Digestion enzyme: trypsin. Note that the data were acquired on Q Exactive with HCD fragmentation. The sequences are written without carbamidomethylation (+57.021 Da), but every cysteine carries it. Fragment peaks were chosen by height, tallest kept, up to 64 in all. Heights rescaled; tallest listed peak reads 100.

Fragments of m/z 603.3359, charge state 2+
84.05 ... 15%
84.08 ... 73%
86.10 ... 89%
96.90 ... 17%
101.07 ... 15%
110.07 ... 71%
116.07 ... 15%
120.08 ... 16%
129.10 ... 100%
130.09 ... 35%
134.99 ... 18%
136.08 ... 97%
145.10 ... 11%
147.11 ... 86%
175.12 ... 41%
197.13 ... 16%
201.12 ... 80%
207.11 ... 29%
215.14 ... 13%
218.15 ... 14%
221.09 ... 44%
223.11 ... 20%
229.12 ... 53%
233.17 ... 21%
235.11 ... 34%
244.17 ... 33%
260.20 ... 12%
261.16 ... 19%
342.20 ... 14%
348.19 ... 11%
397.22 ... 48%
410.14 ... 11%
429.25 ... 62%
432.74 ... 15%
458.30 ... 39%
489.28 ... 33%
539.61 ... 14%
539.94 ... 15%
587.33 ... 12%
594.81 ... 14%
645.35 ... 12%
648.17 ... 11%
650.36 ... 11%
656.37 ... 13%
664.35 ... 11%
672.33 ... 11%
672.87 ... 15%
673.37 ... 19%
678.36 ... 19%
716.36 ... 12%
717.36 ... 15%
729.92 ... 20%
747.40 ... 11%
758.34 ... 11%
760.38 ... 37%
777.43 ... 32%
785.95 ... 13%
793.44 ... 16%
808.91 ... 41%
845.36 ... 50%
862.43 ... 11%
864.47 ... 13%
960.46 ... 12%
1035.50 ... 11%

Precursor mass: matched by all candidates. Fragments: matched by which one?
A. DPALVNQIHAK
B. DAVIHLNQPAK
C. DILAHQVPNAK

C - DILAHQVPNAK. The matched b and y ions number 2 for A, 2 for B and 12 for C.

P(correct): 99%
Ion assignments:
- 84.05: imm(Q-NH3)
- 84.08: imm(K-NH3)
- 86.10: imm(L/I)
- 101.07: imm(Q)
- 110.07: imm(H)
- 129.10: y1-H2O
- 130.09: y1-NH3
- 147.11: y1
- 201.12: a2
- 218.15: y2
- 229.12: b2
- 342.20: b3
- 397.22: y7^2
- 429.25: y4
- 432.74: y8^2
- 489.28: y9^2
- 656.37: y6
- 678.36: b6
- 777.43: b7
- 864.47: y8